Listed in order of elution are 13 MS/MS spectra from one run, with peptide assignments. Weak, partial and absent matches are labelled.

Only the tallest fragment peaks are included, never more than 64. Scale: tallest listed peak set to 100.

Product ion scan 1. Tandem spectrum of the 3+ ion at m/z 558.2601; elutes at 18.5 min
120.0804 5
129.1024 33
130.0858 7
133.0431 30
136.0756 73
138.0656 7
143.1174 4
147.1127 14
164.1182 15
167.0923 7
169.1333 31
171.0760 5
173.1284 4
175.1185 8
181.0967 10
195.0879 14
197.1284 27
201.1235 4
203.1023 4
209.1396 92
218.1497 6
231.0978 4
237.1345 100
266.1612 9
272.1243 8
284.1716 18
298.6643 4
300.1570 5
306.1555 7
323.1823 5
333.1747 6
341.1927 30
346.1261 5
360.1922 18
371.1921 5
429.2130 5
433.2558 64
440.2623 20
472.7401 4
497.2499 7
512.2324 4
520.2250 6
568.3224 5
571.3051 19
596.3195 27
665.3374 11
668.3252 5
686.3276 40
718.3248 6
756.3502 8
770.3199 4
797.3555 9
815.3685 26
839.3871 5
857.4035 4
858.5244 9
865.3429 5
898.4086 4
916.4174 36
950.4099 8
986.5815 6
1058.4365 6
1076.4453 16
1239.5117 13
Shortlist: {"HVPVYC(cam)TEDMVGHK as its M+1 isotope": "99%"}
Monoisotopic mass: 1670.7545 Da | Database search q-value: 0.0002 | Protein match: Small ribosomal subunit protein uS19 (rpsS, E6MHM2) | Position in protein: 57-70
Marked peaks: [(237.13, "b2"), (209.14, "a2"), (136.08, "Y immonium"), (433.26, "b4"), (686.33, "y6"), (916.42, "y8"), (129.10, "y1-H2O"), (169.13, "VP-CO internal"), (133.04, "C(cam) immonium"), (341.19, "y3"), (197.13, "VP internal"), (596.32, "b5"), (815.37, "y7"), (440.26, "y4"), (571.31, "y5"), (360.19, "PVY internal"), (284.17, "y2"), (1076.45, "y9"), (147.11, "y1"), (195.09, "GH internal"), (1239.51, "y10"), (266.16, "y2-H2O"), (797.36, "y7-H2O"), (756.35, "b6"), (130.09, "y1-NH3"), (167.09, "GH-CO internal"), (1058.44, "y9-H2O"), (718.32, "y12++"), (520.23, "PVYC(cam) internal"), (346.13, "TED internal"), (323.18, "y3-H2O"), (568.32, "a5"), (839.39, "b7-H2O"), (668.33, "y6-H2O"), (203.10, "TE-CO internal"), (898.41, "y8-H2O"), (231.10, "TE internal"), (298.66, "b5++"), (857.40, "b7")]

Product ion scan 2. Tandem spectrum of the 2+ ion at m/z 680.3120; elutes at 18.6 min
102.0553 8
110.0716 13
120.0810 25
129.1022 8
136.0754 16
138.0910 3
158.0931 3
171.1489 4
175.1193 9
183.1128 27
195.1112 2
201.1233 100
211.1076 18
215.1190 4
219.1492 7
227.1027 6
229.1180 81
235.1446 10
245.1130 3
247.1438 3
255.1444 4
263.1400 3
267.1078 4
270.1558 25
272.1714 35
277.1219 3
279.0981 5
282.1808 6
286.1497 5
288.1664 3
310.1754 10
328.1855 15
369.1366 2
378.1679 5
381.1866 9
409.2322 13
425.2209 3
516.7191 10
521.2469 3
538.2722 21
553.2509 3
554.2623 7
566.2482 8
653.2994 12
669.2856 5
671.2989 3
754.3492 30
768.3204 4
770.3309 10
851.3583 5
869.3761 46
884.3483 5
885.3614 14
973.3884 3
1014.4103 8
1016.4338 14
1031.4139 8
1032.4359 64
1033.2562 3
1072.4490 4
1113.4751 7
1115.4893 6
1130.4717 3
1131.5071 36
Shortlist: not identified

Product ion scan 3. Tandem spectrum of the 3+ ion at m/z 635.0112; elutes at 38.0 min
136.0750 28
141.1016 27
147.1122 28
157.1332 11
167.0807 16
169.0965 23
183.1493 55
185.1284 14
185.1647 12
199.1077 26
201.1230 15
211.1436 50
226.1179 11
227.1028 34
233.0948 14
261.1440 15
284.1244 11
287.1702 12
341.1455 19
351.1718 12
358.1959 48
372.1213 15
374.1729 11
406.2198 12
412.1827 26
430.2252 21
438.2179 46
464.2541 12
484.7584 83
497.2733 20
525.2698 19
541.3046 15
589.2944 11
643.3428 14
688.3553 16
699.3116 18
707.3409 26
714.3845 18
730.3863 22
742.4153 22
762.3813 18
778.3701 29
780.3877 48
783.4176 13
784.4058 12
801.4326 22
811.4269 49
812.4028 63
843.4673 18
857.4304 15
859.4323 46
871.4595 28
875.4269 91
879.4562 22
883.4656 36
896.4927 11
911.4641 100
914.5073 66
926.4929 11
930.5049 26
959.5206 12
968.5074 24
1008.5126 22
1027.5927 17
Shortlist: {"KHYTSILAIPAGDAIM(ox)GK as its M+1 isotope": "99%"}
Monoisotopic mass: 1901.0081 Da | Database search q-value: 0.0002 | Protein match: Histidine triad domain protein (HMP0721_0671, E6MF88) | Position in protein: 46-63
Marked peaks: [(875.43, "y9"), (914.51, "b8"), (811.43, "y9-CH4SO"), (438.22, "y9++"), (778.37, "y8"), (147.11, "y1"), (136.08, "Y immonium"), (412.18, "PAGDA internal"), (707.34, "y7"), (730.39, "b6"), (341.15, "PAGD internal"), (843.47, "b7"), (1027.59, "b9"), (643.34, "y7-CH4SO"), (406.22, "y9-CH4SO++"), (351.17, "y3"), (287.17, "y3-CH4SO"), (464.25, "y4"), (226.12, "PAG internal"), (896.49, "b8-H2O")]

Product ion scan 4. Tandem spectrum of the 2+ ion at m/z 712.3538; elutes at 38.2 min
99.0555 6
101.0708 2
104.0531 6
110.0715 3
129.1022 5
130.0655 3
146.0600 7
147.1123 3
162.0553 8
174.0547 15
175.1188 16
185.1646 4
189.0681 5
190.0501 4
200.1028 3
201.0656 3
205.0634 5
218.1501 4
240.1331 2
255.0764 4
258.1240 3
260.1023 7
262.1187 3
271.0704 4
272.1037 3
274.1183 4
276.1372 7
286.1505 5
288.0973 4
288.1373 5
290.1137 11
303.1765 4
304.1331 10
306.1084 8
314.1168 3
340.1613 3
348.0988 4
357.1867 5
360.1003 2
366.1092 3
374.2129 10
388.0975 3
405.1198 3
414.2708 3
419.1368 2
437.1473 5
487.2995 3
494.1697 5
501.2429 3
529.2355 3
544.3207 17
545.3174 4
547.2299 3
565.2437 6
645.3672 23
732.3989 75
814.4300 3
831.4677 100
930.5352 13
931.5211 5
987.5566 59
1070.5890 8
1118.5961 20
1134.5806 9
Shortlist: {"AW(diox)M(ox)GVVSTGLAQR": "90%"}
Monoisotopic mass: 1422.6925 Da | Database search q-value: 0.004 | Protein match: Acyl-CoA dehydrogenase, C-terminal domain protein (HMP0721_1528, E6MHP3) | Position in protein: 243-255
Marked peaks: [(831.47, "y8"), (732.40, "y7"), (987.56, "y10"), (645.37, "y6"), (544.32, "y5"), (175.12, "y1"), (930.54, "y9"), (290.11, "b2"), (374.21, "y3"), (304.13, "M(ox)GV internal"), (1070.59, "y11-CH4SO"), (104.05, "M immonium"), (494.17, "b4"), (437.15, "b3"), (205.06, "M(ox)G internal"), (357.19, "y3-NH3"), (286.15, "y2-NH3"), (303.18, "y2"), (272.10, "b2-H2O"), (262.12, "a2"), (487.30, "y4"), (200.10, "AQ internal"), (366.11, "W(diox)M(ox) internal"), (101.07, "Q immonium"), (419.14, "b3-H2O")]

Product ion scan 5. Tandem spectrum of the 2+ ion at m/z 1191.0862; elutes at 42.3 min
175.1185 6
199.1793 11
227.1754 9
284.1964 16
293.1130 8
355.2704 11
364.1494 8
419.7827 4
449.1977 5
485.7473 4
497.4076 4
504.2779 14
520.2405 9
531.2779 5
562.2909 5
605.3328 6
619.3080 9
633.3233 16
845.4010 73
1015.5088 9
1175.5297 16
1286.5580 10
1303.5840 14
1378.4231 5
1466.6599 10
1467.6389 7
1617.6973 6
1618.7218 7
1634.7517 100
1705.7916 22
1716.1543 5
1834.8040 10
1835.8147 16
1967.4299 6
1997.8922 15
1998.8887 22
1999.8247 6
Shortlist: {"IIGVYEAPAYQC(cam)GIPEDVTER as its M+1 isotope": "99%"}
Monoisotopic mass: 2379.1417 Da | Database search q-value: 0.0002 | Protein match: Ribulose bisphosphate carboxylase large chain, catalytic domain protein (HMP0721_2207, E6MJM2) | Position in protein: 68-88
Marked peaks: [(1634.75, "y14"), (845.40, "y7"), (1705.79, "y15"), (1998.89, "y17 isotope"), (284.20, "b3"), (1835.81, "y16 isotope"), (1175.53, "y10"), (1997.89, "y17"), (1303.58, "y11"), (504.28, "y4"), (199.18, "a2"), (1466.66, "y12"), (1286.56, "y11-NH3"), (1834.80, "y16"), (227.18, "b2"), (619.31, "y5"), (1015.51, "y9"), (364.15, "YEA internal"), (293.11, "YE internal"), (175.12, "y1")]

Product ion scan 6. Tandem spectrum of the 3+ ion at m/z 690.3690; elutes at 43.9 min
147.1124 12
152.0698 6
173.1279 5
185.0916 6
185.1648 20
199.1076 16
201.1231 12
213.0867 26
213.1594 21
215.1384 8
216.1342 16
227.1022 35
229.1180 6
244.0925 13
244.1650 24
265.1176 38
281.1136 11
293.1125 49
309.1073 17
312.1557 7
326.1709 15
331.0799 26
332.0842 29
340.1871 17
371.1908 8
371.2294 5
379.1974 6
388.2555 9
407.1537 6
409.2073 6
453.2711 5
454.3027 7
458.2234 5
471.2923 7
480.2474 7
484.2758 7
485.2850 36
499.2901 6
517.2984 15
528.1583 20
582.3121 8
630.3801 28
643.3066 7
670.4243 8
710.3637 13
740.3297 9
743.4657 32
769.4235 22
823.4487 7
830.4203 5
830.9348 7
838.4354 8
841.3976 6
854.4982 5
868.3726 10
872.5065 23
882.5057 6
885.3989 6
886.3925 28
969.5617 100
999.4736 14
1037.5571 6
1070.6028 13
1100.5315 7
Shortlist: {"SKYTYN(deam)QITPEIIEQLK": "70%", "SKYTYNQ(deam)ITPEIIEQLK": "30%"}
Too few site-determining ions to place the modification firmly.
Protein match: Putative glycolate oxidase, subunit GlcD (HMP0721_1530, E6MHP5) | Position in protein: 2-18
Marked peaks for the leading candidate: [(969.56, "y8"), (265.12, "YT internal"), (485.29, "y8++"), (227.10, "PE internal"), (743.47, "y6"), (886.39, "b7"), (630.38, "y5"), (872.51, "y7"), (340.19, "PEI internal"), (199.11, "b2-NH3"), (216.13, "b2"), (517.30, "y4"), (999.47, "b8"), (1070.60, "y9"), (244.09, "N(deam)Q internal"), (147.11, "y1"), (868.37, "b7-H2O"), (388.26, "y3"), (740.33, "b6-H2O"), (215.14, "IT internal"), (582.31, "PEIIE internal"), (371.19, "IEQ internal"), (1100.53, "b9"), (643.31, "b5"), (480.25, "b4"), (484.28, "IIEQ internal"), (379.20, "b3"), (499.29, "y4-H2O"), (407.15, "YN(deam)Q internal"), (854.50, "y7-H2O"), (371.23, "y3-NH3"), (453.27, "PEII internal"), (458.22, "N(deam)QIT internal")]

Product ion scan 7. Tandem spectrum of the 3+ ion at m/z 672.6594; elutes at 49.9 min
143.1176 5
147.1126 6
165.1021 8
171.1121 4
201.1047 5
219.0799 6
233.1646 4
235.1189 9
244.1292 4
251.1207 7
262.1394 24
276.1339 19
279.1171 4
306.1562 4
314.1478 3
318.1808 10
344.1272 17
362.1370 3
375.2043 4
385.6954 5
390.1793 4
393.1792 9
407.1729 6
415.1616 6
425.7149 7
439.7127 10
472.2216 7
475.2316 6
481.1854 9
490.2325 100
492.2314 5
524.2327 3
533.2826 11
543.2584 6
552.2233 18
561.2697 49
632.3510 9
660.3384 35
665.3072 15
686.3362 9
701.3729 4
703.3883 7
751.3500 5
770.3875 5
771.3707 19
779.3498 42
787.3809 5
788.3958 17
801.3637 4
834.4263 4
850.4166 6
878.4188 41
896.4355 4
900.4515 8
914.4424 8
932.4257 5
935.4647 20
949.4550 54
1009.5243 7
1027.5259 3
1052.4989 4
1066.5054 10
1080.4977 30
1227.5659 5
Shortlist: {"DMPHALNVAMFQVAPMDK as its M+1 isotope": "99%"}
Monoisotopic mass: 2013.9475 Da | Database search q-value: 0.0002 | Protein match: Butyryl-CoA:acetate CoA-transferase (HMP0721_2252, E6MJR7) | Position in protein: 112-129
Marked peaks: [(490.23, "y4"), (949.46, "b9"), (561.27, "y5"), (779.35, "b7"), (878.42, "b8"), (660.34, "y6"), (1080.50, "b10"), (262.14, "y2"), (935.46, "y8"), (276.13, "FQ internal"), (771.37, "y7-NH3"), (552.22, "b5"), (788.40, "y7"), (344.13, "b3"), (665.31, "b6"), (533.28, "PHALN internal"), (1066.51, "y9"), (439.71, "b8++"), (393.18, "y3"), (235.12, "PH internal"), (481.19, "b4"), (632.35, "PHALNV internal"), (251.12, "MF-CO internal"), (472.22, "y4-H2O"), (219.08, "a2"), (415.16, "APMD internal"), (475.23, "b9++"), (407.17, "MFQ internal"), (543.26, "y5-H2O"), (147.11, "y1"), (385.70, "y7-H2O++"), (932.43, "b9-NH3"), (770.39, "y7-H2O"), (1227.57, "b11"), (143.12, "VA-CO internal"), (751.35, "a7"), (375.20, "FQV internal"), (279.12, "MF internal"), (390.18, "b7++"), (1052.50, "a10"), (306.16, "PHA internal"), (171.11, "VA internal"), (244.13, "y2-H2O")]

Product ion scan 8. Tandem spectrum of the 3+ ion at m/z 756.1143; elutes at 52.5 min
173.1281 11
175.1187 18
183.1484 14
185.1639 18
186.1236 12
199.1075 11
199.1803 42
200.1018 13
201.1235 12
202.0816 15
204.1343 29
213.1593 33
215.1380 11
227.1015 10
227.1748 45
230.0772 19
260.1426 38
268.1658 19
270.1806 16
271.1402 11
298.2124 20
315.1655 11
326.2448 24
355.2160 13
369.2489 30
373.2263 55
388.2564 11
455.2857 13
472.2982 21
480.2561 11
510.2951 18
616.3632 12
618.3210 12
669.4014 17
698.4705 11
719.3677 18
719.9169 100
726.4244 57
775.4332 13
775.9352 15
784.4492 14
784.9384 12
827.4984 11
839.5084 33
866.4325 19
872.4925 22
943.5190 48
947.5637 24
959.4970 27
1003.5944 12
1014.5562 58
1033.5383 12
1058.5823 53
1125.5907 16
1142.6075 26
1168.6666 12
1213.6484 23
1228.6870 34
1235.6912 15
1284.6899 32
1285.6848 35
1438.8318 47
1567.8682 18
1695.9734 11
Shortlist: {"MKIVLLEPLGIGQEKLDALGK as its M+1 isotope": "99%"}
Monoisotopic mass: 2264.3178 Da | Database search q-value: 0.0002 | Protein match: 4-phosphoerythronate dehydrogenase (pdxB, E6MDT0) | Position in protein: 1-21
Marked peaks: [(719.92, "y14++"), (373.23, "b3"), (1058.58, "y10"), (1438.83, "y14"), (260.14, "b2"), (1228.69, "y12"), (204.13, "y2"), (326.24, "IVL internal"), (472.30, "b4"), (268.17, "PLG internal"), (1567.87, "y15"), (669.40, "y19+++"), (775.94, "y15-NH3++"), (784.45, "y15++"), (775.43, "y15-H2O++"), (355.22, "b3-H2O"), (455.29, "VLLE internal"), (186.12, "y2-H2O"), (616.36, "y6"), (1003.59, "y19++"), (698.47, "b6"), (827.50, "b7"), (388.26, "y4")]

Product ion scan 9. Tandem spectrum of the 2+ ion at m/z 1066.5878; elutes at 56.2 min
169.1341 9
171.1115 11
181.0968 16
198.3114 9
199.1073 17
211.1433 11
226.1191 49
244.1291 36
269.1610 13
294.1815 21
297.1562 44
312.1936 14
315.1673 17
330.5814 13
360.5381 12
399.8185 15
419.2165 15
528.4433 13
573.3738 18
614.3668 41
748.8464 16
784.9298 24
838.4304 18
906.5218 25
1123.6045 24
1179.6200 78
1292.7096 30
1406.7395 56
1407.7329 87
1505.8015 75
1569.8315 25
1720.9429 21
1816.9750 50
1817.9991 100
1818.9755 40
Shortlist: {"AATAPTLVNLGTDFWGQIKK as its M+1 isotope": "90%"}
Monoisotopic mass: 2130.1473 Da | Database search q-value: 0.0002 | Protein match: Ricin-type beta-trefoil lectin domain protein (HMP0721_0571, E6MEY8) | Position in protein: 243-262
Marked peaks: [(1407.73, "y12 isotope"), (1179.62, "y10"), (1505.80, "y13"), (1406.74, "y12"), (1816.98, "y16"), (226.12, "b3-H2O"), (297.16, "b4-H2O"), (244.13, "b3"), (1292.71, "y11"), (906.52, "y7"), (294.18, "PTL-H2O internal"), (573.37, "y5"), (199.11, "PT internal"), (315.17, "b4"), (181.10, "PT-H2O internal"), (312.19, "PTL internal"), (171.11, "LG internal")]

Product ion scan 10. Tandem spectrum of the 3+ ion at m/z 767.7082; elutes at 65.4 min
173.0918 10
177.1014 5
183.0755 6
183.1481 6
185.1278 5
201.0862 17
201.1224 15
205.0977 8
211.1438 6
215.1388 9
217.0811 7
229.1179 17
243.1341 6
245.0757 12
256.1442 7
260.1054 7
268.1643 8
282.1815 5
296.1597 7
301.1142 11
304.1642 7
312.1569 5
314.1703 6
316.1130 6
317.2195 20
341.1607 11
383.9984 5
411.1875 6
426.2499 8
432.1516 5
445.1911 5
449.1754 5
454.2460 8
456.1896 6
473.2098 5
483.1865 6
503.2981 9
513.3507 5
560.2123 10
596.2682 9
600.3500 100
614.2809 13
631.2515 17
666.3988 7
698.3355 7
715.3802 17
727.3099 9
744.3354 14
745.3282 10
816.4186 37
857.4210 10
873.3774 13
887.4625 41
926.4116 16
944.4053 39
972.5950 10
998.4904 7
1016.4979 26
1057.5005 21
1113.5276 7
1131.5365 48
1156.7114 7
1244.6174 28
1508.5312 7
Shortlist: {"EAIN(deam)GQMQAILDEATDPWGIK": "95%"}
Monoisotopic mass: 2300.0995 Da | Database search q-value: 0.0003 | Protein match: SPFH/Band 7/PHB domain protein (HMP0721_1472, E6MHI7) | Position in protein: 131-151
Marked peaks: [(600.35, "y5"), (1131.54, "y10"), (887.46, "y8"), (944.41, "b9"), (816.42, "y7"), (1244.62, "y11"), (1016.50, "y9"), (1057.50, "b10"), (317.22, "y3"), (715.38, "y6"), (229.12, "IN(deam) internal"), (201.09, "b2"), (926.41, "b9-H2O"), (201.12, "IN(deam)-CO internal"), (873.38, "b8"), (614.28, "b6"), (245.08, "DE internal"), (301.11, "N(deam)GQ internal"), (341.16, "PWG internal"), (745.33, "b7"), (173.09, "a2"), (727.31, "b7-H2O"), (503.30, "y4"), (596.27, "b6-H2O"), (454.25, "PWGI internal"), (217.08, "TD internal"), (998.49, "y9-H2O"), (260.11, "QM internal"), (1113.53, "y10-H2O"), (296.16, "b3-H2O"), (316.11, "DEA internal"), (456.19, "DPWG internal"), (411.19, "b4-H2O"), (314.17, "b3"), (183.08, "b2-H2O"), (432.15, "N(deam)GQM internal"), (185.13, "AI internal")]

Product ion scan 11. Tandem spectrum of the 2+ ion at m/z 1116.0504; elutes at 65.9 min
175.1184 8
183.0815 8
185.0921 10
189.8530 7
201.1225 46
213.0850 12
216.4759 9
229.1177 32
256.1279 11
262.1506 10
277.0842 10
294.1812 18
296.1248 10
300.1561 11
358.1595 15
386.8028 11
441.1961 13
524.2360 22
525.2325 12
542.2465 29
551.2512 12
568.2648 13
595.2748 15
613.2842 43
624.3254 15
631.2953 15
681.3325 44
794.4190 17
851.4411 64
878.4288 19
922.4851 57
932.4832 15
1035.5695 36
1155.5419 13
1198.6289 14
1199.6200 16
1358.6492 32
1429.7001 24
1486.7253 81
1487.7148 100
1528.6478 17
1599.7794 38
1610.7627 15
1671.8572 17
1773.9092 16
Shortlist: {"DIETTALGAC(cam)YLAGLGC(cam)GIFK as its M+1 isotope": "99%"}
Monoisotopic mass: 2229.0810 Da | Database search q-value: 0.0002 | Protein match: glycerol kinase (glpK, E6MG55) | Position in protein: 437-457
Marked peaks: [(1486.73, "y14"), (851.44, "y8"), (922.49, "y9"), (201.12, "a2"), (681.33, "y6"), (613.28, "b6-H2O"), (1599.78, "y15"), (1035.57, "y10"), (229.12, "b2"), (1358.65, "y12"), (542.25, "b5-H2O"), (1429.70, "y13"), (294.18, "y2"), (794.42, "y7"), (358.16, "b3"), (624.33, "y5"), (631.30, "b6"), (1198.63, "y11"), (441.20, "b4-H2O")]

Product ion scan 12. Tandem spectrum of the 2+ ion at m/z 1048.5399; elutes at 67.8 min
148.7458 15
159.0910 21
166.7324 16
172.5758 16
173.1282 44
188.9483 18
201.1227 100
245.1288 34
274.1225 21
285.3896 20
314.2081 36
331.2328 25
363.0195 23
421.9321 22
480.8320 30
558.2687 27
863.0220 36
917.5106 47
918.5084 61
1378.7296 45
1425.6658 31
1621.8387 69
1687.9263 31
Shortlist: {"TVLC(cam)PFMSIQPFVEN(deam)AIK as its M+1 isotope": "50%", "TVLC(cam)PFMSIQ(deam)PFVENAIK as its M+1 isotope": "20%"}
Marked peaks for the leading candidate: [(201.12, "b2"), (1621.84, "y14"), (918.51, "y8"), (173.13, "a2"), (314.21, "b3"), (245.13, "PF internal"), (558.27, "y5-NH3"), (331.23, "y3"), (274.12, "LC(cam) internal")]

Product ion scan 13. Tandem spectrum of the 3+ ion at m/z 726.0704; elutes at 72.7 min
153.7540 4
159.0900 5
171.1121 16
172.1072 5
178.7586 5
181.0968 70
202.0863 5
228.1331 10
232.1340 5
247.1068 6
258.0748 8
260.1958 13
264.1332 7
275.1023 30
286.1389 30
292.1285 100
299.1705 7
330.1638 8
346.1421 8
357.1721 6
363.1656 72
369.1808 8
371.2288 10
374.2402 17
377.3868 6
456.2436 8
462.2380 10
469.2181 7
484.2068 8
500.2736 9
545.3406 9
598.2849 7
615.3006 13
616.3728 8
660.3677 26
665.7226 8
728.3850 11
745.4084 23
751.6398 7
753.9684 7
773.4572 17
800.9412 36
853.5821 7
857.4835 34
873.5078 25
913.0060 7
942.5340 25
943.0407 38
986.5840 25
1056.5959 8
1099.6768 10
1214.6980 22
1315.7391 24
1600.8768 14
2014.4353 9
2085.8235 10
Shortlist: {"YQAVLGDLTDLLKEELNIK as its M+1 isotope": "99%"}
Monoisotopic mass: 2174.1835 Da | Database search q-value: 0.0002 | Protein match: Isoleucine--tRNA ligase (ileS, E6MJP1) | Position in protein: 841-859
Marked peaks: [(292.13, "b2"), (363.17, "b3"), (943.04, "y17++ isotope"), (800.94, "y14++"), (857.48, "y15++"), (286.14, "LGD internal"), (275.10, "b2-NH3"), (942.53, "y17++"), (986.58, "y8"), (873.51, "y7"), (1315.74, "y11"), (745.41, "y6"), (1214.70, "y10"), (374.24, "y3"), (171.11, "AV internal"), (1600.88, "y14"), (260.20, "y2"), (728.39, "y6-NH3"), (228.13, "LN internal"), (371.23, "LKE internal"), (1099.68, "y9"), (462.24, "b4"), (500.27, "LKEE internal"), (330.16, "DLT internal"), (616.37, "y5"), (346.14, "b3-NH3"), (264.13, "a2"), (299.17, "QAV internal")]

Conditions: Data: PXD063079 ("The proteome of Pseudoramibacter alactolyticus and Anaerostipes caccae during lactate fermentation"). The study covers Anaerostipes caccae and Pseudoramibacter alactolyticus. Recorded for this sample: material: cells; time: mid-exponential phase. Cleaved with trypsin. MS2 spectra: HCD, acquired on Q Exactive.